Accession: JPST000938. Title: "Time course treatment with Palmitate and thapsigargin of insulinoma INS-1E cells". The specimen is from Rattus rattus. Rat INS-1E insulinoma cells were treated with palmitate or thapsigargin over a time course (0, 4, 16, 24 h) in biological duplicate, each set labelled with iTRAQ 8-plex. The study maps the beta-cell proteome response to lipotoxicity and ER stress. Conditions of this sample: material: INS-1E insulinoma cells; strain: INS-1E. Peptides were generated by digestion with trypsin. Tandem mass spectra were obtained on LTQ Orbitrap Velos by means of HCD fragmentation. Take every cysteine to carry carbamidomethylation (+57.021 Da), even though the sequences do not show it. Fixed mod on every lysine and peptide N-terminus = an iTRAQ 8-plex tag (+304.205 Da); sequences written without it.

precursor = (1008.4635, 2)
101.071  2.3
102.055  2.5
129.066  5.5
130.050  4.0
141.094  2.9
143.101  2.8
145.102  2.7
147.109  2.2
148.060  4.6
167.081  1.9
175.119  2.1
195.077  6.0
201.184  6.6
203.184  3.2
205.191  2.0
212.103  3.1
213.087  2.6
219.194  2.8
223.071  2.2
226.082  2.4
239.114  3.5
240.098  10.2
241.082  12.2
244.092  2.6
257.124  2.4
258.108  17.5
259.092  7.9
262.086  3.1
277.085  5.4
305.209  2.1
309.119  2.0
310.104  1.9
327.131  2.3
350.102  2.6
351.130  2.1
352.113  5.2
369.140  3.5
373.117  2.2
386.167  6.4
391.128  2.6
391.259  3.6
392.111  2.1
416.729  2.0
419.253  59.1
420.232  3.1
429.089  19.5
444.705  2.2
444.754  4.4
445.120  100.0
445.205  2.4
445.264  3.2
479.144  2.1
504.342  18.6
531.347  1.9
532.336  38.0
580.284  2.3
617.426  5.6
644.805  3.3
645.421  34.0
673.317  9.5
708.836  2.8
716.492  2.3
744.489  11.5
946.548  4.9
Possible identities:
#1 NILVSDM[+15.9949]EM[+15.9949]NEQQE (confidence 0.90)
Modifications: oxidation on M7 and oxidation on M9
Elemental formula: C74[13C]7H134N21[15N]O33S2
Precursor error: -0.3 ppm
Matched intensity: 50%
From protein: C-type mannose receptor 2 (Mrc2, Q4TU93)
Neutral mass: 2014.912 Da
What each peak is:
101.071  imm Q
102.055  imm E
130.050  y1-H2O
148.060  y1
226.082  internal NE-H2O
244.092  internal NE
257.124  internal QQ
258.108  y2-H2O
259.092  y2-NH3
262.086  internal M[+15.9949]N
277.085  internal M[+15.9949]E
305.209  tag ion
350.102  internal SDM[+15.9949]
373.117  internal EM[+15.9949]N-H2O
386.167  y3-H2O
391.128  internal EM[+15.9949]N
391.259  a1
392.111  internal DM[+15.9949]E
419.253  b1
479.144  internal SDM[+15.9949]E
504.342  a2
532.336  b2
617.426  a3
645.421  b3
716.492  a4
744.489  b4
946.548  b6